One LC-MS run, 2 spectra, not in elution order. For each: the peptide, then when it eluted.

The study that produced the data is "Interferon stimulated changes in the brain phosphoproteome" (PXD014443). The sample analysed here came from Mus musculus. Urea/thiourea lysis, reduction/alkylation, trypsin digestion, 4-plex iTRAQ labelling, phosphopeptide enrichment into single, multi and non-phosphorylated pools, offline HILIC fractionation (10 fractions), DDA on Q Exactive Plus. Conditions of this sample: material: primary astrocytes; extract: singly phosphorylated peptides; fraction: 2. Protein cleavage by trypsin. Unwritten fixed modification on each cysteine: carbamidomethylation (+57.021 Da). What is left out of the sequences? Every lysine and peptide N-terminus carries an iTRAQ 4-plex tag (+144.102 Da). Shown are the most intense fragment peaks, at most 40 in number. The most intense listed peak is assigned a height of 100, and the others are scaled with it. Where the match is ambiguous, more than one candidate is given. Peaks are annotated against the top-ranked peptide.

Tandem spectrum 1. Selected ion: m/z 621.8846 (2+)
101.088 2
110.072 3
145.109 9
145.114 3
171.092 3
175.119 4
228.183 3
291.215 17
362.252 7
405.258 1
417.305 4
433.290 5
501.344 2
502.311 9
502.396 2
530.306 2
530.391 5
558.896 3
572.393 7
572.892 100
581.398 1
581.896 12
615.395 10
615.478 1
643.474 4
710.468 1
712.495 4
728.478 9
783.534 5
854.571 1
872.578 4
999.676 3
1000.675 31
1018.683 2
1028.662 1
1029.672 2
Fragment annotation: p-H3PO4++ 572.892, y1 291.215, y5-H3PO4 615.395, y6-H3PO4 728.478, y4-H3PO4 502.311, cleaved tag 145.109, y2 362.252, y3 433.290, b2 530.391, b5-H3PO4 783.534, b1 417.305, b4-H3PO4 712.495, b3 643.474, a2 502.396, b6-H3PO4 854.571, a3 615.478
Best candidate: KLLS(ph)AAK [firm]
Retention time: 65.4 min

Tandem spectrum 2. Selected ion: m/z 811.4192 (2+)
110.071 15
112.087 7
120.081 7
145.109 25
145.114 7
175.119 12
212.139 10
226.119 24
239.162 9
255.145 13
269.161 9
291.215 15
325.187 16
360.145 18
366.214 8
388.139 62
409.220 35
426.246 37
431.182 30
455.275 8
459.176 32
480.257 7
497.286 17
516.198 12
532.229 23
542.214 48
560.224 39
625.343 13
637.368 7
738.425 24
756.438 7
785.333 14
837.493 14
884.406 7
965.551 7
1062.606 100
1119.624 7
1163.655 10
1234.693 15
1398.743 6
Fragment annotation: y10 1062.606, b1 388.139, b3-H2O 542.214, b3 560.224, y4 426.246, y4-NH3 409.220, b2 459.176, a2 431.182, cleaved tag 145.109, y7 738.425, int PQ 226.119, a3 532.229, a1 360.145, y5 497.286, int PQV 325.187, y12 1234.693, y8 837.493, b5 785.333, y6 625.343, y2-NH3 255.145, y1 175.119, y11 1163.655, int PQVIQA 637.368, y5-NH3 480.257, y9 965.551, b6 884.406, Imm-R-NH3 112.087
Best candidate: Y(ph)ATPQVIQAPGPR [firm]
Retention time: 94.9 min